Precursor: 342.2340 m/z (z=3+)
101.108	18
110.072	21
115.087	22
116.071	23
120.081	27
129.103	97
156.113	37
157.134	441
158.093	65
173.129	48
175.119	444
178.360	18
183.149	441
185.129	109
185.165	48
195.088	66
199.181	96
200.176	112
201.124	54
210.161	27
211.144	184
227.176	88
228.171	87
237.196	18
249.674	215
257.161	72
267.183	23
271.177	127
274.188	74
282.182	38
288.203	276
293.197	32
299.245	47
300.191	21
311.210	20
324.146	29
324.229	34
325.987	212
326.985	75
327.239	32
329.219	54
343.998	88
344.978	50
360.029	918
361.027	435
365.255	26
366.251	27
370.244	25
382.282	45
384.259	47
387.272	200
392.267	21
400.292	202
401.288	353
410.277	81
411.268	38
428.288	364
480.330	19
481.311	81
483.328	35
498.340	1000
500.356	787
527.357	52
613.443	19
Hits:
  KVTVVPILR - 99%
Precursor error: -0.3 ppm; Protein's organism: Vibrio cholerae; Measured neutral mass: 1023.680 Da
Labelled peaks:
ion	m/z
a1	101.108
y1-NH3	158.093
internal-VT-CO	173.129
y1	175.119
internal-IL-CO	199.181
a2	200.176
internal-VT	201.124
b2-H2O	210.161
b2-NH3	211.144
internal-IL	227.176
b2	228.171
y4^2	249.674
y2-NH3	271.177
internal-VTV-H2O	282.182
y2	288.203
internal-VTV	300.191
b3-H2O	311.210
internal-PIL	324.229
b3	329.219
y3-NH3	384.259
a4	400.292
y3	401.288
b4-H2O	410.277
b4	428.288
y4-H2O	480.330
y4-NH3	481.311
y4	498.340
b5	527.357

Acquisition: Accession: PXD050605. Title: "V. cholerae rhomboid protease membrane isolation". The sample was obtained from Vibrio cholerae O1 biovar El Tor str. N16961. Recorded for this sample: strain: N16961; material: membrane fraction; fraction: gel band 10. Proteins were proteolysed with trypsin. Acquired on Orbitrap Fusion Lumos.